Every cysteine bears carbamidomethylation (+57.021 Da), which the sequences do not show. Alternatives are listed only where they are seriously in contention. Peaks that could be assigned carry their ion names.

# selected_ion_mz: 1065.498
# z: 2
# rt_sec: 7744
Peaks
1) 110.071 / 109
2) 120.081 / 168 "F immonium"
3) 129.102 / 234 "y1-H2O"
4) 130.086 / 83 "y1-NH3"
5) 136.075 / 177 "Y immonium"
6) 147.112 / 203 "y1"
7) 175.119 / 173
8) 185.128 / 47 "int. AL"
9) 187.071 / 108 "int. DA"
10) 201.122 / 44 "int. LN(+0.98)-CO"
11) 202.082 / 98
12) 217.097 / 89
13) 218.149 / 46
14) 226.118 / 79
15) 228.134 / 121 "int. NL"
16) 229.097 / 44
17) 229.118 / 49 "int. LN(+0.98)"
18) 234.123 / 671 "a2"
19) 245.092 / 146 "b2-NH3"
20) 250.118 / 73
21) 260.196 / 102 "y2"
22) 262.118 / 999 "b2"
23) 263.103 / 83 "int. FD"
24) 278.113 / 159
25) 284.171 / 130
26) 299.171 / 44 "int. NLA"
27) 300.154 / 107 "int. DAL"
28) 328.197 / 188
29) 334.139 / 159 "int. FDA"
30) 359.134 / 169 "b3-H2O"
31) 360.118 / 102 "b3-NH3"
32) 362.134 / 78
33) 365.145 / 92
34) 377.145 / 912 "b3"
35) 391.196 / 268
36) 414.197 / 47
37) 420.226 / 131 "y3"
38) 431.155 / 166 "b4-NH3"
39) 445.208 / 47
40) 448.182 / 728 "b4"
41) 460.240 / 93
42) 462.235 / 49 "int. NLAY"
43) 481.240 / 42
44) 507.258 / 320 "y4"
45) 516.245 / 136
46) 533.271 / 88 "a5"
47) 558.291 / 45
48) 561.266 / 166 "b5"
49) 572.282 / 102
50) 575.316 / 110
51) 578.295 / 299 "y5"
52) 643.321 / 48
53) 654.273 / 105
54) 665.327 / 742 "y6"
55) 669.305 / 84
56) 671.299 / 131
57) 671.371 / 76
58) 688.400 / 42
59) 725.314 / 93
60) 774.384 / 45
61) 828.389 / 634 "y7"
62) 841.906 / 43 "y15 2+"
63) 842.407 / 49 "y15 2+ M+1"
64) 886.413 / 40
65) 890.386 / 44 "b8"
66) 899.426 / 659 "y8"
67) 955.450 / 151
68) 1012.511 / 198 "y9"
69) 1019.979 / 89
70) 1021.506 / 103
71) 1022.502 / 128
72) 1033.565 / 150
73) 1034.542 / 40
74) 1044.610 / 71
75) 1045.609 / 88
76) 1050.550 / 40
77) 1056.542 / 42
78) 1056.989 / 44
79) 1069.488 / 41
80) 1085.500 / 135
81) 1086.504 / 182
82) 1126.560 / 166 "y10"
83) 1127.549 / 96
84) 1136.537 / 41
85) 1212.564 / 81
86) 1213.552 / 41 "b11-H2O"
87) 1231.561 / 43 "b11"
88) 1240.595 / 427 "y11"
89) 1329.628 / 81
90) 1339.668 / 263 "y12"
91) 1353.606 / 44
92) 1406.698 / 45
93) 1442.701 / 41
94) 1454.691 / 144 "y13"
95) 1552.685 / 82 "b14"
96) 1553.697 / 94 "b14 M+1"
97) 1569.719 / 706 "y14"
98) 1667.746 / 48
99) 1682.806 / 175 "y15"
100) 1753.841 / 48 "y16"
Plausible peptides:
  NFDALN(+0.98)DVNNLAYSASCIK (confidence 99%)
Mods: deamidation on N6
Formula: C91H140N24O33S
Calculated monoisotopic mass: 2128.9735 Da
Neutral mass: 2128.981 Da

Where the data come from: Experimental condition: organism: microbial mat metagenome (Epsilon- and Gammaproteobacteria); material: filamentous microbial biofilm; setting: shallow-water marine gas vent, about 3 m depth; extract: total protein, Laemmli buffer and urea, in-gel trypsin digest; method: label-free nanoLC-MS/MS, C18, Q Exactive HF, data-dependent acquisition. Protease: trypsin.